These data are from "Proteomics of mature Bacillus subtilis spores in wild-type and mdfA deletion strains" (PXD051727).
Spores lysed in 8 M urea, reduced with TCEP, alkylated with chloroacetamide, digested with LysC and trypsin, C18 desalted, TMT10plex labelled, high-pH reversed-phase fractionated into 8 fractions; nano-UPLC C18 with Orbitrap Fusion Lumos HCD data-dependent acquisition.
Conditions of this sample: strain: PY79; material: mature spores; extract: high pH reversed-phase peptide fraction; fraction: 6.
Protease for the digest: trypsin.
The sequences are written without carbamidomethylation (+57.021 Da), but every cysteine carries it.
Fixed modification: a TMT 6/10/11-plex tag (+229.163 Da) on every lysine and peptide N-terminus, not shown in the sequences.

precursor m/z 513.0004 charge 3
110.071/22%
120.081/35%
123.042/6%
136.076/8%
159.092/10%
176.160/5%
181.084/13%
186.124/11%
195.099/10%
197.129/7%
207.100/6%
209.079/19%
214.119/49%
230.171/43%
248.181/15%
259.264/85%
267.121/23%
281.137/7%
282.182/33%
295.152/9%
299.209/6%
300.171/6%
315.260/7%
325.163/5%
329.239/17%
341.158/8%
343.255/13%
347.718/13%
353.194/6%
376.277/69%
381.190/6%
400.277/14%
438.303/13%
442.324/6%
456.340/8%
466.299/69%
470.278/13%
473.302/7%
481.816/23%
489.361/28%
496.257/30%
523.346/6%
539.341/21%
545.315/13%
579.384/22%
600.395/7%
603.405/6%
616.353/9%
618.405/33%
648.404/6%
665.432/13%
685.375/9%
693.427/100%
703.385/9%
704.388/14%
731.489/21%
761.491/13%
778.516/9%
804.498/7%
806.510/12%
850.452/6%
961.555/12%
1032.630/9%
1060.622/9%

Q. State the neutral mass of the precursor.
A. 1535.979 Da, calculated as (m/z − 1.00728) × 3.

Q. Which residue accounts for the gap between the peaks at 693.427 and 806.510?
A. Taking the difference yields 113.083, in agreement with leucine or isoleucine (L/I), residue mass 113.084.

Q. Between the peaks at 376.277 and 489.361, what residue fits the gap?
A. Observed 113.084, residue mass 113.084, matched to leucine or isoleucine (L/I).

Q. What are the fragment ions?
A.
376.277: y1 +K
489.361: y2 +I
618.405: y3 +E
731.489: y4 +L
329.239: b1 +V
466.299: b2 +H
579.384: b3 +I
693.427: b4 +N
806.510: b5 +I
600.395: y3-H2O
438.303: a2
665.432: a4
778.516: a5
110.071: imm. H
230.171: cleaved tag

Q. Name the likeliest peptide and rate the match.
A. VHINILEIK
Chance of being right: 0.99
Likely also present: LSDASFFYK, charge 3, m/z 512.62; its peaks: y2 539.341, b3 545.315, b4 616.353, b5 703.385, b6 850.452